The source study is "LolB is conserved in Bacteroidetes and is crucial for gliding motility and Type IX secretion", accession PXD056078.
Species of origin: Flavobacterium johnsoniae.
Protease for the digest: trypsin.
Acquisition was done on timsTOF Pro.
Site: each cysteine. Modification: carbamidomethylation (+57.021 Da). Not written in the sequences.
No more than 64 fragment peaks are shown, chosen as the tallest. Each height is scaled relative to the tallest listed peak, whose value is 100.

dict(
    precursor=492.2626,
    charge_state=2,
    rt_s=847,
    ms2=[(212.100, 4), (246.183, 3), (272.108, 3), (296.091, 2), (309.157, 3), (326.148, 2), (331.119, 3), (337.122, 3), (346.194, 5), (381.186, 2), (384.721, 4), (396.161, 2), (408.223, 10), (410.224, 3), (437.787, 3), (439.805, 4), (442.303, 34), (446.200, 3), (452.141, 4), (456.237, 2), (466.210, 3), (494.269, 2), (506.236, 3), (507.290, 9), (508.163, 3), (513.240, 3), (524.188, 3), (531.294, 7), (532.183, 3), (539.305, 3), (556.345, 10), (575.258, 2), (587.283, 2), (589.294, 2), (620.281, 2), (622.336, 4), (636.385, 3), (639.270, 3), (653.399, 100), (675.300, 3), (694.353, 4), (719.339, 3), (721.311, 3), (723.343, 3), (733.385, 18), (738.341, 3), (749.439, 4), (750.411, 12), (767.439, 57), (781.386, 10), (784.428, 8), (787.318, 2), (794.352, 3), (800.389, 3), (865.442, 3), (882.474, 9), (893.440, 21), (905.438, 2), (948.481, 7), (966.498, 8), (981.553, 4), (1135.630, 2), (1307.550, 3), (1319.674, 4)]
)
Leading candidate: TDNPNPVVK
Est. probability: 99%
Chemical formula: C42H70N12O15
Theoretical neutral mass: 982.5084 Da
Explained intensity: 56%
Bond coverage: 7 of 8
Order not fixed by the main ion series: V8-K9
Ions assigned: 246.183 is y2, 309.157 is PNP internal, 326.148 is NPN internal, 408.223 is PNPV internal, 442.303 is y4, 507.290 is PNPVV internal, 556.345 is y5, 639.270 is b6, 653.399 is y6, 721.311 is b7-NH3, 738.341 is b7, 750.411 is y7-NH3, 767.439 is y7, 865.442 is y8-NH3, 882.474 is y8